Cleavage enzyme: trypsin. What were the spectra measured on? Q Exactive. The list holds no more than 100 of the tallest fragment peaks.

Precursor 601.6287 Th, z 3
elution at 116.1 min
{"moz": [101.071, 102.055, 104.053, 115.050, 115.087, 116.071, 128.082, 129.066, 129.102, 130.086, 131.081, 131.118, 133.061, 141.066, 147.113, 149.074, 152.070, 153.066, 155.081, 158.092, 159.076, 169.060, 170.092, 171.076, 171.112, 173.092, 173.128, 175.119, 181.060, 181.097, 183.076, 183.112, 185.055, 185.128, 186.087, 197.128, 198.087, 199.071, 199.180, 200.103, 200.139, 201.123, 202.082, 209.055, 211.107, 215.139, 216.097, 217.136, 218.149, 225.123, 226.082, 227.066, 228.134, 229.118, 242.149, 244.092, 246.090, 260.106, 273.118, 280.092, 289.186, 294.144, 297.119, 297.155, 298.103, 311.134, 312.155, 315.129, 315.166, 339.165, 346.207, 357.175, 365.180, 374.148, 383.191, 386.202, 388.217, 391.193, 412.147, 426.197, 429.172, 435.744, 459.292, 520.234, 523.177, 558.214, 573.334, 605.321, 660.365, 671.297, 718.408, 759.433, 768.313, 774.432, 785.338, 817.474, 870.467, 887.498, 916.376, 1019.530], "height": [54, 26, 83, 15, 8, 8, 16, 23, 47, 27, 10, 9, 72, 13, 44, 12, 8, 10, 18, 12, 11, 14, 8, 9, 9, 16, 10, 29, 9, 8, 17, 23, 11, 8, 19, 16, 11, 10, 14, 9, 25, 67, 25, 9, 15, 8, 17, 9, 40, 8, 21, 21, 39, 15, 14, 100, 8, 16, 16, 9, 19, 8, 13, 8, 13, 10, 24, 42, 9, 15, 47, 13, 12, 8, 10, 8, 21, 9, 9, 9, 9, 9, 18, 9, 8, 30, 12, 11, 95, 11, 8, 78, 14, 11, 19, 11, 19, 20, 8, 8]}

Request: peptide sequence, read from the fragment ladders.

Neutral precursor mass: 1801.864 Da, from m/z 601.6287 at charge 3+.

y series, C-terminal end first, starting from the mass of water plus a proton (19.018):
y1 147.113: +128.095 = K
y2 218.149: +71.036 = A
y3 289.186: +71.037 = A
y4 346.207: +57.021 = G
y5 459.292: +113.085 = L/I
y6 573.334: +114.042 = N
y7 660.365: +87.031 = S
y8 759.433: +99.068 = V
y9 887.498: +128.065 = Q
Beyond the last y ion, up to the whole peptide (MH+): 915.37 = a gap, not read here

The b ions, taken from the N-terminus, build up from a proton (1.007):
b2 244.092: +243.085 = a mass that would fit D + Q, or E + N, or G + W
b3 315.129: +71.037 = A
b4 429.172: +114.043 = N
b5 558.214: +129.042 = E
b6 671.297: +113.083 = L/I
b7 785.338: +114.041 = N
b8 916.376: +131.038 = M

So far the sequence reads [243.085 Da]ANELNMQVSNLGAAK, with masses in place of the unread parts. Each L may be isoleucine.

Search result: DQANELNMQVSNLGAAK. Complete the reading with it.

DQ weighs 243.086, for the gap of 243.085.
Total: 1801.863 Da calculated, 1801.864 Da from the precursor.

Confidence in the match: firm, 99%
Assigned peaks: 101.07 (Q immonium), 102.06 (E immonium), 104.05 (M immonium), 129.07 (int GA), 129.10 (y1-H2O), 130.09 (y1-NH3), 147.11 (y1), 158.09 (int AN-CO), 171.11 (int LG), 186.09 (int AN), 200.10 (int QA), 200.14 (y2-H2O), 201.12 (y2-NH3), 202.08 (int SN), 216.10 (a2), 218.15 (y2), 226.08 (b2-H2O), 227.07 (b2-NH3), 228.13 (int LN), 242.15 (int LGA), 244.09 (b2), 246.09 (int NM), 260.11 (int MQ), 289.19 (y3), 297.12 (b3-H2O), 297.16 (int QVS-H2O), 298.10 (b3-NH3), 315.13 (b3), 315.17 (int QVS), 339.17 (int NEL-H2O), 346.21 (y4), 357.18 (int NEL), 374.15 (int NMQ), 412.15 (b4-NH3), 429.17 (b4), 459.29 (y5), 558.21 (b5), 573.33 (y6), 660.37 (y7), 671.30 (b6), 759.43 (y8), 768.31 (b7-NH3), 785.34 (b7), 870.47 (y9-NH3), 887.50 (y9), 916.38 (b8)